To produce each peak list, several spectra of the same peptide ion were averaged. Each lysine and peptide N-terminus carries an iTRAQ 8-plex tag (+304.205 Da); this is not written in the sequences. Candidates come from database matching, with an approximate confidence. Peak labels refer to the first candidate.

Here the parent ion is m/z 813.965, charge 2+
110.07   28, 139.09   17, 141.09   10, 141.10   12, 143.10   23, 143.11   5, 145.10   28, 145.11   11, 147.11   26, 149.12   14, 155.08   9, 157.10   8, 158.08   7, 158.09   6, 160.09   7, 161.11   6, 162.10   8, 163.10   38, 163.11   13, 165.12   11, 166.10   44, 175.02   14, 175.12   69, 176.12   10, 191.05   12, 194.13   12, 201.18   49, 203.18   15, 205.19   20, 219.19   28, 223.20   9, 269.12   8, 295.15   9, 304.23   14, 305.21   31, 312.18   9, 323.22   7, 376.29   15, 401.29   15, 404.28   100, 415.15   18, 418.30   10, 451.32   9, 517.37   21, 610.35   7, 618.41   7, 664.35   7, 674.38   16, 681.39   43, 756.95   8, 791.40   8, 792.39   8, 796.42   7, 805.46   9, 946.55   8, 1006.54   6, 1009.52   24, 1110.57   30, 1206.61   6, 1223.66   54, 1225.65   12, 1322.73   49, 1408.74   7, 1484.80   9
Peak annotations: 175.12 [y1]; 312.18 [y2]; 610.35 [y5]; 681.39 [y6]; 796.42 [y7]; 1009.52 [y10]; 1110.57 [y11]; 1223.66 [y12]; 404.28 [b1]; 517.37 [b2]; 618.41 [b3]; 946.55 [b7]; 158.09 [y1-NH3]; 295.15 [y2-NH3]; 664.35 [y6-NH3]; 1206.61 [y12-NH3]; 376.29 [a1]; 805.46 [p-NH3++]; 110.07 [imm. H]; 305.21 [whole tag]
Best candidate: VLTGGVDANALHR
Confidence in the match: 99%
Formula: C63[13C]7H119N22[15N]O21
Monoisotopic mass: 1625.9156 Da
Bond coverage: 8 of 12
Protein: Transcription termination factor Rho (rho, P0AG30)
Species: Escherichia coli
Order taken from the database: G4-V6, N9-L11

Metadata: Species of origin: Escherichia coli. Spectra were acquired by HCD fragmentation.